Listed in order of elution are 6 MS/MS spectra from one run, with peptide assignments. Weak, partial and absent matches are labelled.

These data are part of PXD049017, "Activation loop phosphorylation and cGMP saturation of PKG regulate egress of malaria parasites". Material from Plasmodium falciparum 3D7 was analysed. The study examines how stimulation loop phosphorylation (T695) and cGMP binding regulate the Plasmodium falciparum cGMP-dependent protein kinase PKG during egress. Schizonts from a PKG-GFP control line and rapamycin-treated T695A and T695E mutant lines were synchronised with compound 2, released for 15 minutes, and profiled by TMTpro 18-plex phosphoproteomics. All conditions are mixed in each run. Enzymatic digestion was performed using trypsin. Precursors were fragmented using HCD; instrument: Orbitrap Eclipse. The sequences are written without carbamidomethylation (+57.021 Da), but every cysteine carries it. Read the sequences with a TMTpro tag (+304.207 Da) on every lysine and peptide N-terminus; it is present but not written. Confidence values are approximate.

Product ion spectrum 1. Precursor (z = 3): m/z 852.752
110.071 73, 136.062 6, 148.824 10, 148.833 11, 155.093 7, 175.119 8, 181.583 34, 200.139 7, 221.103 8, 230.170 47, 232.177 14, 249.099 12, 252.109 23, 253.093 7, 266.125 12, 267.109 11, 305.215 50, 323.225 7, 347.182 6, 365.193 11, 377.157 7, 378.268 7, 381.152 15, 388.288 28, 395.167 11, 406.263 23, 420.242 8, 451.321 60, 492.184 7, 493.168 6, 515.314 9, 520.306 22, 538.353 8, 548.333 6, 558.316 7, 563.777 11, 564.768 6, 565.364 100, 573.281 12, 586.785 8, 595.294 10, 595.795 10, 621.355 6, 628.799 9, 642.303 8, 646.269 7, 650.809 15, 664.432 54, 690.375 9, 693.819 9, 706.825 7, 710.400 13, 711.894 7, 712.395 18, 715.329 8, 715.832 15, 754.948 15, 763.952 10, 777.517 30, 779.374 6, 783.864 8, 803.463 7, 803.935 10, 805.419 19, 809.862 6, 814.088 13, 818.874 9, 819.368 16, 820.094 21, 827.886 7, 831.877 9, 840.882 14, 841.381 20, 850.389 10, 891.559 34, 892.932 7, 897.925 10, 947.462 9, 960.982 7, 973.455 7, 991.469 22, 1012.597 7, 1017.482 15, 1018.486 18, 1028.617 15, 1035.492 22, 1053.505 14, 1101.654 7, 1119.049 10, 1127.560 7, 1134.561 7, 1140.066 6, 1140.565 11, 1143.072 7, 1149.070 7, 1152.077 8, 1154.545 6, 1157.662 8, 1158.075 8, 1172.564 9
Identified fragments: y1 = 451.321, y2 = 565.364, y3 = 664.432, y4 = 777.517, y5 = 891.559, y6 = 1028.617, y7 = 1157.662, y9++ = 711.894, b1 = 406.263, b2 = 520.306, b3 = 621.355, y2-NH3 = 548.333, b4-H3PO4 = 690.375, b7-H3PO4 = 1035.492, b8-H3PO4++ = 586.785, b9-H3PO4++ = 650.809, b10-H3PO4++ = 715.329, b11-H3PO4++ = 783.864, b12-H3PO4++ = 840.882, a1 = 378.268, internal HNL = 365.193, internal HQE-H2O = 377.157, internal DHQ = 381.152, internal HQE = 395.167, imm. H = 110.071, intact tag = 305.215, y9++ isotope = 712.395, b10-H3PO4++ isotope = 715.832, b12-H3PO4++ isotope = 841.381
Possible identities:
* TNTS(ph)TEDHQEHNLVNK at M+1 [favoured]
* TNTST(ph)EDHQEHNLVNK at M+1 [outside chance]
The site of the modification is ambiguous.
Taxon: Plasmodium falciparum; Observed mass: 2555.234 Da (M+1 peak)

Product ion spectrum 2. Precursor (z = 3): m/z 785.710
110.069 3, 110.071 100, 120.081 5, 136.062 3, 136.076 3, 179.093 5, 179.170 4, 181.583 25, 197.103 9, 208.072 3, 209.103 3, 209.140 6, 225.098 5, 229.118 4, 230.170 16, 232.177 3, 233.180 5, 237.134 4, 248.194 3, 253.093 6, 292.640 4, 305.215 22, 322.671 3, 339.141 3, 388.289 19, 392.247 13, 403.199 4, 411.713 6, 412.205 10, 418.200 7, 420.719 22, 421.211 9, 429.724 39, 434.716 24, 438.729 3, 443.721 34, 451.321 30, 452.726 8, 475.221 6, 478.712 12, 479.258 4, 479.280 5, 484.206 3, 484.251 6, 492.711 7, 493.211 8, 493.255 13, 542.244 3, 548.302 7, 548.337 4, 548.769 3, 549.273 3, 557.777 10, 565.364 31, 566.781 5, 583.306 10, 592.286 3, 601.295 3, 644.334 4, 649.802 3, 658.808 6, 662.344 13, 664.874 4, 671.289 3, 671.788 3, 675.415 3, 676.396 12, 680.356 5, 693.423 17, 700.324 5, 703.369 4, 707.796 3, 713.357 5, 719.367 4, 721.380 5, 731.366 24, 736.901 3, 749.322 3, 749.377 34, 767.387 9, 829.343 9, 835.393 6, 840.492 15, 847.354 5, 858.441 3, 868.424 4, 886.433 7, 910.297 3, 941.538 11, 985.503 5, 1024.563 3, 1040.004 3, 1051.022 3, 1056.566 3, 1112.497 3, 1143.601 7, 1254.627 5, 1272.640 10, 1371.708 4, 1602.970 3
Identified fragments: y1 = 451.321, y2 = 565.364, y3 = 693.423, y4 = 840.492, y5 = 941.538, b1 = 392.247, b2 = 479.280, b5 = 847.354, b6++ = 492.711, b7++ = 542.244, y2-NH3 = 548.337, y3-H2O = 675.415, y3-NH3 = 676.396, y8-NH3 = 1254.627, b3-H3PO4 = 548.302, b4-H3PO4 = 662.344, b5-H3PO4 = 749.377, b5-H2O = 829.343, b6-H3PO4 = 886.433, b6-H3PO4++ = 443.721, b7-H3PO4 = 985.503, b7-H3PO4++ = 493.255, b8-H3PO4++ = 557.777, b9-H3PO4++ = 601.295, internal SH-CO = 197.103, internal HV-CO = 209.140, internal SH = 225.098, internal VE = 229.118, internal HV = 237.134, internal NSH = 339.141, imm. H = 110.071, imm. F = 120.081, intact tag = 305.215, b6++ isotope = 493.211
Possible identities:
* SSS(ph)NSHVESNTFQNK at M+1 [outside chance]
* SSSNSHVES(ph)N(deam)TFQNK [outside chance]
* SSSNS(ph)HVESNTFQNK at M+1 [outside chance]
Taxon: Plasmodium falciparum; Observed mass: 2354.108 Da (M+1 peak)

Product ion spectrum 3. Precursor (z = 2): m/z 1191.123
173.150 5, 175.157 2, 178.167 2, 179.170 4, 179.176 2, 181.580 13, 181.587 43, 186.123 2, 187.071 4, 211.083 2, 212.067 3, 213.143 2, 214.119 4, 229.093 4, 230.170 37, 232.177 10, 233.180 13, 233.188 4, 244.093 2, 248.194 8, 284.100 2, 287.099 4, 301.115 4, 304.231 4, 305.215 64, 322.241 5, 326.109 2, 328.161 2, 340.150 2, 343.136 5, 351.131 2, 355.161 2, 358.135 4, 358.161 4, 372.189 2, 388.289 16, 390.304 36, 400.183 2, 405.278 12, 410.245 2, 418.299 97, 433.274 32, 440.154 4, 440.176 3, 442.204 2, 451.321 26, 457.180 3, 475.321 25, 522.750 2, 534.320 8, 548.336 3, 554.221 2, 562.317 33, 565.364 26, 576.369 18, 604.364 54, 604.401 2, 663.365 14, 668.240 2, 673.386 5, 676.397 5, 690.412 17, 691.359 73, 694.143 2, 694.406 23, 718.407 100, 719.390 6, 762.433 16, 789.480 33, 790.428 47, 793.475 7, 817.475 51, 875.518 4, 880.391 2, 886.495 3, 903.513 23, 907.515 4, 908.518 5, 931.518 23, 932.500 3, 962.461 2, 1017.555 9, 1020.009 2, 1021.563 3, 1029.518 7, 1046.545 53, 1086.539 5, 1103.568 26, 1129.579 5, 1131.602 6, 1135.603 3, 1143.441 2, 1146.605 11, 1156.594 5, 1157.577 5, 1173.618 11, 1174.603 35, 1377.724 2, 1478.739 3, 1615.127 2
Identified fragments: y1 = 451.321, y2 = 565.364, y3 = 694.406, y4 = 793.475, y5 = 907.515, y6 = 1021.563, y7 = 1135.603, b1 = 433.274, b2 = 562.317, b3 = 691.359, b4 = 790.428, b5 = 903.513, b6 = 1017.555, b7 = 1131.602, y2-NH3 = 548.336, y3-H2O = 676.397, a1 = 405.278, a2 = 534.320, a3 = 663.365, a4 = 762.433, a5 = 875.518, internal NNV = 328.161, internal EEV-H2O = 340.150, internal NNN = 343.136, internal EEV = 358.161, internal NNNV = 442.204, internal NNNN = 457.180, intact tag = 305.215, y5 isotope = 908.518
Possible identities:
* QEEVINNNNNNVENK at M+1 [secure]
Molecular formula: C86[13C]14H164N26[15N]4O36; Monoisotopic mass: 2379.2276 Da; Intensity explained: 34%; Taxon: Plasmodium falciparum; Observed mass: 2380.231 Da (M+1 peak)

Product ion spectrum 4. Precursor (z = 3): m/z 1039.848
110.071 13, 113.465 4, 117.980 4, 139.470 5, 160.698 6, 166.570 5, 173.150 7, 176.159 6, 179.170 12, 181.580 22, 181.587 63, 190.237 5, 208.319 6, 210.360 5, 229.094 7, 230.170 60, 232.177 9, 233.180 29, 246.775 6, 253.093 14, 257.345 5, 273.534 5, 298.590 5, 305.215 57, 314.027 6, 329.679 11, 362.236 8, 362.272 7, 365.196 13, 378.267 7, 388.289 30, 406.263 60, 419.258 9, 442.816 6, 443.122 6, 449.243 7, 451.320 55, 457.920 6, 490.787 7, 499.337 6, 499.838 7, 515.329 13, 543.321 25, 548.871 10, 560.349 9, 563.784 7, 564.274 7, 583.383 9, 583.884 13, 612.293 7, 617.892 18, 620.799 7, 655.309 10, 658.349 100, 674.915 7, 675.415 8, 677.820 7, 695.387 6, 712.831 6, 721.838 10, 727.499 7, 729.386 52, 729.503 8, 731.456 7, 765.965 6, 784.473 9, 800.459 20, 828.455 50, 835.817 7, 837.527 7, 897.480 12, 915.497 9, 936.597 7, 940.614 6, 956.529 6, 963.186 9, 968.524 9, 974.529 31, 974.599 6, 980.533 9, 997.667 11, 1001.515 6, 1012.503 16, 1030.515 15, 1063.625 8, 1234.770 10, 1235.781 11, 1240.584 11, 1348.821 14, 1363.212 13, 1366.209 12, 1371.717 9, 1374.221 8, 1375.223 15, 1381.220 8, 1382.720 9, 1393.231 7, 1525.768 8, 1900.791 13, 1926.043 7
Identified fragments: y1 = 451.320, y3 = 997.667, y3++ = 499.337, y4++ = 548.871, b1 = 406.263, b2 = 543.321, b3 = 658.349, b3++ = 329.679, b4 = 729.386, b4++ = 365.196, b5 = 828.455, y5-H3PO4++ = 583.383, b6-H3PO4 = 897.480, b6-H3PO4++ = 449.243, b7-H3PO4 = 1012.503, b9-H3PO4 = 1240.584, b9-H3PO4++ = 620.799, b10-H3PO4++ = 677.820, a1 = 378.267, a2 = 515.329, a5 = 800.459, imm. H = 110.071, intact tag = 305.215, y3++ isotope = 499.838, y5-H3PO4++ isotope = 583.884
Possible identities:
* THDAVS(ph)DNNNSINSS(ph)VNKK at M+1 [uncertain]
* THDAVS(ph)DNNNS(ph)INSSVNKK at M+1 [outside chance]
* THDAVS(ph)DNNNSINS(ph)SVNKK at M+1 [outside chance]
* THDAVSDNNNSINS(ph)S(ph)VNKK at M+1 [outside chance]
The site of the modification is ambiguous.
Taxon: Plasmodium falciparum; Observed mass: 3116.522 Da (M+1 peak)

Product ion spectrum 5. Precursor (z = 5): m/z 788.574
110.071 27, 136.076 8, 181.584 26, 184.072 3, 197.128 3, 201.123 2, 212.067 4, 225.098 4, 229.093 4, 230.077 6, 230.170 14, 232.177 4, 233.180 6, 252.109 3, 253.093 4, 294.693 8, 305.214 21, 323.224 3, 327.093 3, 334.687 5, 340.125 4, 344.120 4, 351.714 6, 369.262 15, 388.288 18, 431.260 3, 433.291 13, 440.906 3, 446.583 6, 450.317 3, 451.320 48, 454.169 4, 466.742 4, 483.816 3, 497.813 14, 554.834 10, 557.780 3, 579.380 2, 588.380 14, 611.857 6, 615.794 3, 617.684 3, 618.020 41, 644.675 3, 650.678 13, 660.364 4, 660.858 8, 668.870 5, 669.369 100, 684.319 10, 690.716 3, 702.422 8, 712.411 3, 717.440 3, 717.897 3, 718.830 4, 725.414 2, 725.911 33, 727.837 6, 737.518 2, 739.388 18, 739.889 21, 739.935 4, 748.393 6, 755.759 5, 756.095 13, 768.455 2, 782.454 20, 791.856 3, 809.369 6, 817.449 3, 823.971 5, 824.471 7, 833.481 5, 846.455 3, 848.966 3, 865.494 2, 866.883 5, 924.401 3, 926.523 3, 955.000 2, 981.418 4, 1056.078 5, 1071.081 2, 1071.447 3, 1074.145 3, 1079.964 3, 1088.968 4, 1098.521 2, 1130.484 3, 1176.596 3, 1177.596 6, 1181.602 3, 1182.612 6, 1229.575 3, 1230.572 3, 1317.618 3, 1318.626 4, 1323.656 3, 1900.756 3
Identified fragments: y1 = 451.320, y2 = 588.380, y2++ = 294.693, y3 = 702.422, y3++ = 351.714, y4 = 817.449, b1 = 737.518, b1++ = 369.262, b2++ = 433.291, b3++ = 497.813, b4++ = 554.834, b5++ = 611.857, b6++ = 669.369, b7++ = 725.911, b8++ = 782.454, y7-H2O++ = 557.780, y8-H2O = 1229.575, y8-NH3 = 1230.572, y8-NH3++ = 615.794, y9-NH3++ = 684.319, y10-NH3++ = 727.837, y11-NH3++ = 809.369, y12-NH3++ = 866.883, y14-NH3++ = 981.418, y16-NH3++ = 1088.968, b6-H2O++ = 660.364, b6-NH3++ = 660.858, b9-H3PO4++ = 823.971, internal SH = 225.098, internal NN = 229.093, internal ND = 230.077, internal NH = 252.109, internal HD = 253.093, internal SHD = 340.125, internal NND = 344.120, internal SHDN = 454.169, imm. H = 110.071, imm. Y = 136.076, intact tag = 305.214, b9-H3PO4++ isotope = 824.471
Possible identities:
* KQENNDILT(ph)TNNN(deam)DYSHDNSNDNHK at M+1 [outside chance]
* KQENNDILT(ph)TN(deam)NNDYSHDNSNDNHK at M+1 [outside chance]
* KQENNDILT(ph)TNN(deam)NDYSHDNSNDNHK at M+1 [outside chance]
* KQENNDILT(ph)TNNNDYSHDNSN(deam)DNHK at M+1 [outside chance]
Observed mass: 3937.834 Da (M+1 peak)

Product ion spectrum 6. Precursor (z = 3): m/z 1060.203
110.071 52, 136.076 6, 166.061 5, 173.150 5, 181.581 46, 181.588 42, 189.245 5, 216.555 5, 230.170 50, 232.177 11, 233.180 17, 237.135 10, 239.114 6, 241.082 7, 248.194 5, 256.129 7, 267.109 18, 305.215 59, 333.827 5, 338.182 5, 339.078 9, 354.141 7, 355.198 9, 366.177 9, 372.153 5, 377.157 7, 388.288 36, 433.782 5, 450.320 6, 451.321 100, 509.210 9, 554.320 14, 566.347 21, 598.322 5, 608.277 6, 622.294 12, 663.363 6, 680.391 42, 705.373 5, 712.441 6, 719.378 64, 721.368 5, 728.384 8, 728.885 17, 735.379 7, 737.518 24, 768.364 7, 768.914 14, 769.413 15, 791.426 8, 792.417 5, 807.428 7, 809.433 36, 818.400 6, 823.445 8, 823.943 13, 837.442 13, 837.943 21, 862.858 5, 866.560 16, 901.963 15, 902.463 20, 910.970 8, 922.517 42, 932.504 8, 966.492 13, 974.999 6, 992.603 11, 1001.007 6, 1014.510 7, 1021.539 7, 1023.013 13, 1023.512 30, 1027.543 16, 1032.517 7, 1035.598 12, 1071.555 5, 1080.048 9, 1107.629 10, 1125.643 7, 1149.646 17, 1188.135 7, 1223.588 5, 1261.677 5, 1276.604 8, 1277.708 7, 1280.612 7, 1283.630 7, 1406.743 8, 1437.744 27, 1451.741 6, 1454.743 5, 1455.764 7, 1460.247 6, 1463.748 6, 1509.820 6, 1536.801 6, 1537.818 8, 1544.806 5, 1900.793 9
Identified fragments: y1 = 451.321, y2 = 566.347, y3 = 680.391, y4 = 809.433, y5 = 922.517, y6 = 1035.598, y7 = 1149.646, y8 = 1277.708, y9 = 1406.743, b1 = 737.518, b2 = 866.560, b2++ = 433.782, b8++ = 768.364, y3-NH3 = 663.363, y4-H2O = 791.426, b4-H3PO4 = 992.603, b5-H3PO4 = 1107.629, b5-H3PO4++ = 554.320, b8-H3PO4 = 1437.744, b8-H3PO4++ = 719.378, b9-H3PO4++ = 768.914, b10-H3PO4++ = 837.442, b11-H3PO4++ = 901.963, b13-H3PO4++ = 1023.013, internal VH = 237.135, internal HE-CO = 239.114, internal HE = 267.109, internal EQN-H2O = 354.141, internal VHE = 366.177, internal EQN = 372.153, internal HEQN = 509.210, imm. H = 110.071, intact tag = 305.215, b9-H3PO4++ isotope = 769.413, b10-H3PO4++ isotope = 837.943, b11-H3PO4++ isotope = 902.463, b13-H3PO4++ isotope = 1023.512
Possible identities:
* KEGS(ph)DNTDVHEQNILENDK at M+1 [probable]
Molecular formula: C112[13C]21H217N30[15N]6O50P; Monoisotopic mass: 3176.5809 Da; Intensity explained: 57%; Taxon: Plasmodium falciparum; Observed mass: 3177.587 Da (M+1 peak)